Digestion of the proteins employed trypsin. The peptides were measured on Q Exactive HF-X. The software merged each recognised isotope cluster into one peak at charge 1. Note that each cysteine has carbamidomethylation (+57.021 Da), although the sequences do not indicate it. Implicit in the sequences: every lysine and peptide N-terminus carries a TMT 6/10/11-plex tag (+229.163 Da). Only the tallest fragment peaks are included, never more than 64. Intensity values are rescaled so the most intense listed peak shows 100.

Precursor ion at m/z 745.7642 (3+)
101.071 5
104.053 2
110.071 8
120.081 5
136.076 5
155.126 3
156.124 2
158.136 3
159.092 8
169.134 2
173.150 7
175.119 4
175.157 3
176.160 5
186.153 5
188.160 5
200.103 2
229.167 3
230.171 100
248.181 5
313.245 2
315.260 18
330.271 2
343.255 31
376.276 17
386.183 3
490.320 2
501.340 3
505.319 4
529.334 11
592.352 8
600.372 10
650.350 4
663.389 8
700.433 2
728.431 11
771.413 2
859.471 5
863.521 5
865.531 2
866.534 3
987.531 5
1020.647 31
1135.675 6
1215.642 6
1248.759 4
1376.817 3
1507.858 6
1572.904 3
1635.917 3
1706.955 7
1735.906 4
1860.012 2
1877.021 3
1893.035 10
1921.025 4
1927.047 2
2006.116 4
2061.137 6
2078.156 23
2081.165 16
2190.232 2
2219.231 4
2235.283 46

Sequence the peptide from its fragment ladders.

For precursor m/z 745.7642 and charge 3+: neutral mass 2234.271 Da.

y-ion series, C-terminus onward, starting at 19.018 (water plus a proton):
y1 376.276: +357.258 = K(+229.16)
y2 505.319: +129.043 = E
y3 592.352: +87.033 = S
y4 663.389: +71.037 = A
y5 1020.647: +357.258 = K(+229.16)
y6 1135.675: +115.028 = D
y7 1248.759: +113.084 = L/I
y8 1376.817: +128.058 = Q
y9 1507.858: +131.041 = M
y10 1635.917: +128.059 = Q
y11 1706.955: +71.038 = A
y12 1893.035: +186.080 = W
Gap from the last y ion to MH+: 342.24 = L/I with the terminal +229.16

Start at 1.007 (a proton) and follow the b series from the N-terminus:
b1 343.255: +342.248 = L/I with the terminal +229.16
b2 529.334: +186.079 = W
b3 600.372: +71.038 = A
b4 728.431: +128.059 = Q
b5 859.471: +131.040 = M
b6 987.531: +128.060 = Q
b8 1215.642: +228.111 = a gap that fits D + L/I, or E + V, or M + P (order open)
b9 1572.904: +357.262 = K(+229.16)
b? 1860.012: +287.108 = a gap that fits T + W (order open)
Delta (MH+ - H2O - last b): 357.26 = K(+229.16)

The spectrum matches LWAQMQIDKASEK, whose calculated mass is 2234.270 Da. The masses do not tell L from I, so that choice is not read from the ladders.

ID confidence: 0.99
Annotated peaks: 101.07 imm. Q, 104.05 imm. M, 159.09 imm. W, 200.10 AQ internal, 230.17 cleaved tag, 315.26 a1, 343.26 b1, 376.28 y1, 386.18 WAQ internal, 501.34 a2, 505.32 y2, 529.33 b2, 592.35 y3, 600.37 b3, 663.39 y4, 700.43 a4, 728.43 b4, 859.47 b5, 987.53 b6, 1020.65 y5, 1135.68 y6, 1215.64 b8, 1248.76 y7, 1376.82 y8, 1507.86 y9, 1572.90 b9, 1635.92 y10, 1706.96 y11, 1860.01 b12, 1893.04 y12, 2235.28 prec